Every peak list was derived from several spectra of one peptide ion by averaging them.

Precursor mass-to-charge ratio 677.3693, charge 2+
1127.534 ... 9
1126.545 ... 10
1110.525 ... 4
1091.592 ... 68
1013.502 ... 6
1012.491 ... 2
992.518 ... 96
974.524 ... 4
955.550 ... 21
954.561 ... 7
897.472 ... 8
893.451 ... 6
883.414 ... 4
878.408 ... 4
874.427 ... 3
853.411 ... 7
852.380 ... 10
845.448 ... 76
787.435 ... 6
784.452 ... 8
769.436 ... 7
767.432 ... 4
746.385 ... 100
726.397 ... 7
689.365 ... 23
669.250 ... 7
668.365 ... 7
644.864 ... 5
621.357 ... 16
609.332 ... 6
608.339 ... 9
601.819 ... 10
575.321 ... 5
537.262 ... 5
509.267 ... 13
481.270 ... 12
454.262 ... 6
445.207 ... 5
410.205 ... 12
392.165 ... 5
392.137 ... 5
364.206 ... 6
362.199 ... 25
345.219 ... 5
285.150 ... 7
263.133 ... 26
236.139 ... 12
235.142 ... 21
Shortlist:
1. YVVFVGNLTWR | 0.99
PTMs: none
Elemental formula: C66H96N16O15
Theoretical neutral mass: 1352.7241 Da
Residues whose order the peaks leave open: Y1-V2, L8-R11
Ions assigned:
* 235.142 = a2
* 263.133 = b2
* 285.150 = internal GNL
* 362.199 = b3
* 445.207 = y3-NH3
* 481.270 = a4
* 509.267 = b4
* 575.321 = y4
* 608.339 = b5
* 668.365 = prec-H2O^2
* 689.365 = y5
* 746.385 = y6
* 845.448 = y7
* 992.518 = y8
* 1091.592 = y9

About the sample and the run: Source organism: Zea mays. The peptide ions were fragmented by CID.